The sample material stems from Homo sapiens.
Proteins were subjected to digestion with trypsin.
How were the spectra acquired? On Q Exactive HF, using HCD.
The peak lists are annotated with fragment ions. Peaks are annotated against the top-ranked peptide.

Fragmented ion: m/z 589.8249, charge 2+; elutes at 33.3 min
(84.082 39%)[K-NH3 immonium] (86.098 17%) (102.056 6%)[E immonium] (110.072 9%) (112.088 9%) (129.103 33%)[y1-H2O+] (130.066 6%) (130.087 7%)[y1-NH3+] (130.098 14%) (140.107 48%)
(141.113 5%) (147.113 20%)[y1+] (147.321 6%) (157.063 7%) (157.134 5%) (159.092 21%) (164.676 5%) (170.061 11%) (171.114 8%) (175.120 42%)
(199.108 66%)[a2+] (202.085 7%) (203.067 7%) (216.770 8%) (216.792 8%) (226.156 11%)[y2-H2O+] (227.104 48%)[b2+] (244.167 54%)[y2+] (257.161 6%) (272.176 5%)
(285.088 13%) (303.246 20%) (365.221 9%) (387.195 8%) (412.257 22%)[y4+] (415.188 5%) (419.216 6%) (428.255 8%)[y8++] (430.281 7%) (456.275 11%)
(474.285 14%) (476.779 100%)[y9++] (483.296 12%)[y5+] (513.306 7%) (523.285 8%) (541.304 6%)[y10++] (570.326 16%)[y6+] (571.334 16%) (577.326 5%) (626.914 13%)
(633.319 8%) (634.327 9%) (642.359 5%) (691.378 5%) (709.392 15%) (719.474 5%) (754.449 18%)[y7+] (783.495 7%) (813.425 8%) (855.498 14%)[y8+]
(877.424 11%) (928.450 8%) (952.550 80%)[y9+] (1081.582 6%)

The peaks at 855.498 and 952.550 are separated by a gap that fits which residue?
The peaks are 97.052 apart, matching proline (P) with residue mass 97.053.

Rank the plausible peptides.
{"PEPTK[Propionyl]SAPAPK": "90%"}

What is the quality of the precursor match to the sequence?
That is an error of +0.8 ppm, since the calculated m/z is 589.8244.

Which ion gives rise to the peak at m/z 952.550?
The peak at m/z 952.550 belongs to y9+, i.e. the last 9 residues (PTKSAPAPK), charge 1+.

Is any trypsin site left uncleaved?
No.